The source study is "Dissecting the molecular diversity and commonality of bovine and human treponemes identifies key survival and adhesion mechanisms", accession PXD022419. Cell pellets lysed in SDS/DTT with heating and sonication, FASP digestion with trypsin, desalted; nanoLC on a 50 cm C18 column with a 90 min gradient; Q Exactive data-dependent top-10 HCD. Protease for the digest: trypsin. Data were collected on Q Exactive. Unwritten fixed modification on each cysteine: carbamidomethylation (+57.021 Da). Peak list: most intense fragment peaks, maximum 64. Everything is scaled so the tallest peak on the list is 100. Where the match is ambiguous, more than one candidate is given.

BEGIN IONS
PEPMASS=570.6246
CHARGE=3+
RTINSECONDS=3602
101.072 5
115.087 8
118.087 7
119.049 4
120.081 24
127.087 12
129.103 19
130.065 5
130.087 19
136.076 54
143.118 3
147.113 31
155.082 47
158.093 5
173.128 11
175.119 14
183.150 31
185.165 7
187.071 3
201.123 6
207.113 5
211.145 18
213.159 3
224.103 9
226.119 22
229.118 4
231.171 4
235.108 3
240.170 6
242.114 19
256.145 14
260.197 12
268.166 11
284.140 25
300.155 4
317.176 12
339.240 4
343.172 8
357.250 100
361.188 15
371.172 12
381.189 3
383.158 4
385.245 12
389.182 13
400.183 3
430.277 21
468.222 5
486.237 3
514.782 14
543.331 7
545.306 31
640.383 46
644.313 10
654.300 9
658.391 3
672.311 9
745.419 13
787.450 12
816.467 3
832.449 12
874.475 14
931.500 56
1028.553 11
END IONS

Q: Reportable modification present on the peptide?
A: No, none to report.

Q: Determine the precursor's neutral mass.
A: 1708.852 Da; that is (m/z − 1.00728) times 3.

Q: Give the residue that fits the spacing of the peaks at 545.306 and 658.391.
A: For a gap of 113.085, the match is leucine or isoleucine (L/I), with residue mass 113.084.

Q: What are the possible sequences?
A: IDNLGMAYSSIDALAR (98%)

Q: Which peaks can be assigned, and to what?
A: 136.076: imm. Y, 158.093: y1-NH3+, 175.119: y1+, 201.123: a2+, 229.118: b2+, 300.155: internal IDA, 400.183: internal DNLG, 430.277: y4+, 545.306: y5+, 640.383: y6-H2O+, 644.313: b6+, 658.391: y6+, 745.419: y7+, 832.449: y8+
Further peaks fit a co-eluting peptide: LPGSFPWPLK, charge 2, m/z 571.33; its peaks: 147.113: y1+, 211.145: b2+, 260.197: y2+, 268.166: b3+, 357.250: y3+, 543.331: y4+, 787.450: y6+, 931.500: y8+, 1028.553: y9+